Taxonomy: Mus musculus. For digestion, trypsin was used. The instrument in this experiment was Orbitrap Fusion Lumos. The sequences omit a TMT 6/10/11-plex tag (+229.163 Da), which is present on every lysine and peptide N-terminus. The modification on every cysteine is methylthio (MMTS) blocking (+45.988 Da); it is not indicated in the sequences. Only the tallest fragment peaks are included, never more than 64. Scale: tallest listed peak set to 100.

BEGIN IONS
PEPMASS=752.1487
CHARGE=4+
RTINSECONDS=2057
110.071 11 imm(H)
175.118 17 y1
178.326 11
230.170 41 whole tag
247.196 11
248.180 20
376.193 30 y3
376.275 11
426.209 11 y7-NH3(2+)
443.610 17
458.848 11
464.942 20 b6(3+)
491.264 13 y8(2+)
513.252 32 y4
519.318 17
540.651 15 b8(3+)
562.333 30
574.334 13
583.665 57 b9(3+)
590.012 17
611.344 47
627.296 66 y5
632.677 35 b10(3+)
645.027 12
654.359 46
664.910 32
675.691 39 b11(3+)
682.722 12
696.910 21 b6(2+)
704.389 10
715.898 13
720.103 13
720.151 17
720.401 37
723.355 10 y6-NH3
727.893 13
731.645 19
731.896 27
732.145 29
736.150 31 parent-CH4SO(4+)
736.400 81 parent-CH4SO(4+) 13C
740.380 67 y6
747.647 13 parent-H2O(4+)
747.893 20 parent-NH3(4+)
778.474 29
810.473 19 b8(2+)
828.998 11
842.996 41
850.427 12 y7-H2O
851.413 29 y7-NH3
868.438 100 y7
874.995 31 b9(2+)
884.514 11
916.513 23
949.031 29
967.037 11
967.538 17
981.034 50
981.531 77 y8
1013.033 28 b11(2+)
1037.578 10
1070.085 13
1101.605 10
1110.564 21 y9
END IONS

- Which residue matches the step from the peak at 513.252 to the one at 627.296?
  A difference of 114.044 is observed; it matches asparagine (N), residue mass 114.043.

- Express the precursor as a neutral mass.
  Using (m/z − 1.00728) × 4, the mass is 3004.566 Da.

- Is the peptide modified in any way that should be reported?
  Yes. Modification list: oxidation on M3 and oxidation on M10.

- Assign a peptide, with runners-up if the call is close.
  KKM[Oxidation]EGDLNEM[Oxidation]EIQLNHSNR
Estimated probability: 0.99

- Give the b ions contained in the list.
  b6, b8, b9, b10 and b11.

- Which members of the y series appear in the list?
  y1, y3, y4, y5, y6, y7, y8 and y9.